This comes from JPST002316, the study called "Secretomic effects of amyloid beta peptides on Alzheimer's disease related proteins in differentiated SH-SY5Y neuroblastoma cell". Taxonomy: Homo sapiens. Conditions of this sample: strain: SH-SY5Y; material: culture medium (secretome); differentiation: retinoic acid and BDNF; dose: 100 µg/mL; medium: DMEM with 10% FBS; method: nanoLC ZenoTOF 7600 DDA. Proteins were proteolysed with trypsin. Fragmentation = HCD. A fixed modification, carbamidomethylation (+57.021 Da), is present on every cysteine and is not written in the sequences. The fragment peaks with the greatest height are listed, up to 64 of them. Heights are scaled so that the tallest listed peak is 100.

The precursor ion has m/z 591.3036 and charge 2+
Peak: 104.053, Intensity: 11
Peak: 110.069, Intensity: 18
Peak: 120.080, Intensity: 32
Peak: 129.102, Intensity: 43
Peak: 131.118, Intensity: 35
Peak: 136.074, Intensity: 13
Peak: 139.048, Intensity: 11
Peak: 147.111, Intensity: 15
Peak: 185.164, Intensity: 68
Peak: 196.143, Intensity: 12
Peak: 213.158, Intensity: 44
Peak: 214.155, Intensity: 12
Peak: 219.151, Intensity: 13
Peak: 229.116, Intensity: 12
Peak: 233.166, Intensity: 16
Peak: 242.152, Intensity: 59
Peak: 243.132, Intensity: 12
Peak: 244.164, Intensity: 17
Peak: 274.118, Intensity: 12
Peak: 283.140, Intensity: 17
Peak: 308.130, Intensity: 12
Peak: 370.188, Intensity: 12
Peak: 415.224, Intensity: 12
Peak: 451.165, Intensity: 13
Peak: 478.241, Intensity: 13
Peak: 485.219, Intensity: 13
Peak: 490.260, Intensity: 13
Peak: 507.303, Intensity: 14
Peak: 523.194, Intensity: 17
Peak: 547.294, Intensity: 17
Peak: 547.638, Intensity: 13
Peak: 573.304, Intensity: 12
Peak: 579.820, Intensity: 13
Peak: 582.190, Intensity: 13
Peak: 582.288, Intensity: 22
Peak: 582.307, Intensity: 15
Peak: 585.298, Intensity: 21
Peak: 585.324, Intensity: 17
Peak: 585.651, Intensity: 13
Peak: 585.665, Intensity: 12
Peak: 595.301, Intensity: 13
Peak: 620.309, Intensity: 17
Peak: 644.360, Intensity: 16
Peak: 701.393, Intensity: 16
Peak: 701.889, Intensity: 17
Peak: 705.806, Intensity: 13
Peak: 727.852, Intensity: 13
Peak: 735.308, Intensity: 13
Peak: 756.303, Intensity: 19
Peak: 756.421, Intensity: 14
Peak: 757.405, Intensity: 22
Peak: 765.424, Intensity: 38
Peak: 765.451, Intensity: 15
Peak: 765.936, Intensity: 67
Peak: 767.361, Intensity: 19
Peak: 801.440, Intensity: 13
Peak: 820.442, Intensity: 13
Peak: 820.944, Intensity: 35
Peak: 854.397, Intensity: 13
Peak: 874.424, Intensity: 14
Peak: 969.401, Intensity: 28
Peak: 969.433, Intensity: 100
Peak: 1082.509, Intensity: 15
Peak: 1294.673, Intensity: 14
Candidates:
  VLDSFCE(+14.02)GLK	85%
  another sequence or form	15%
Modified residues: methylation on E7 | Calculated monoisotopic mass: 1180.5798 Da | Precursor mass error: +10.9 ppm | Matched intensity: 31% | Cleavages seen: 6 of 9 | From protein: Hemoglobin fetal subunit beta (P02081) | Position in protein: 66-75 | Species: Bos taurus | Order taken from the database: C6-L9
Annotated peaks:
m/z 969.433: y8
m/z 185.164: a2
m/z 213.158: b2
m/z 129.102: y1-18
m/z 120.080: imm F
m/z 582.288: p-18(2+)
m/z 767.361: y6
m/z 620.309: y5
m/z 147.111: y1
m/z 1082.509: y9
m/z 485.219: y8(2+)
m/z 854.397: y7
m/z 415.224: b4